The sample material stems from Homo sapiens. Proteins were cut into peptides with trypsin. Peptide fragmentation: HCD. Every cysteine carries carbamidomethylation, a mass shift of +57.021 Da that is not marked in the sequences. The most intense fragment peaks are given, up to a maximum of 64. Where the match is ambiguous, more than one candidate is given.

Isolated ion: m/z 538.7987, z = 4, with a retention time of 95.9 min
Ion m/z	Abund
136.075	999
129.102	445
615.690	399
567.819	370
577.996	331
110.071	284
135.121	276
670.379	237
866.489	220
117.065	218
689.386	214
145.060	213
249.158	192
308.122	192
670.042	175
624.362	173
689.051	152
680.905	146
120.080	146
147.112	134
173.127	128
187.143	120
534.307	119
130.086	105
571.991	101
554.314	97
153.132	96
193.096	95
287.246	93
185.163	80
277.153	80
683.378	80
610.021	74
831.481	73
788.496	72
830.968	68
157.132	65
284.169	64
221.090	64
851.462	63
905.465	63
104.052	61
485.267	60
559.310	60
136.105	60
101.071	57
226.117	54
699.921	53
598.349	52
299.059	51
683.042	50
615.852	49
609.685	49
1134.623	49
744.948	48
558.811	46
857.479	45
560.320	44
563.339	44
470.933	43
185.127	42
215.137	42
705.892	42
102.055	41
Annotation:
mz,ion
147.112,y1
284.169,y2
1134.623,y9
567.819,y9++
624.362,y10++
680.905,y11++
744.948,y12++
830.968,y14++
554.314,y14+++
866.489,y15++
577.996,y15+++
615.690,y16+++
670.042,y17+++
689.051,y18+++
145.060,b2
308.122,b3
905.465,b9
129.102,y1-H2O
130.086,y1-NH3
558.811,y9-H2O++
559.310,y9-NH3++
615.852,y10-NH3++
857.479,y15-H2O++
117.065,a2
157.132,LA-CO internal
185.127,LA internal
193.096,GY-CO internal
221.090,GY internal
226.117,PQ internal
249.158,YL-CO internal
277.153,YL internal
101.071,immonium Q
102.055,immonium E
110.071,immonium H
136.075,immonium Y
670.379,y17+++ isotope
689.386,y18+++ isotope
Suggested sequence: SGYLAGDKLLPQRVLEQHK
Confidence in the match: 0.99
Monoisotopic mass: 2151.1800 Da
Matched intensity: 74%
Bonds covered: 11 of 18
Measured neutral mass: 2151.166 Da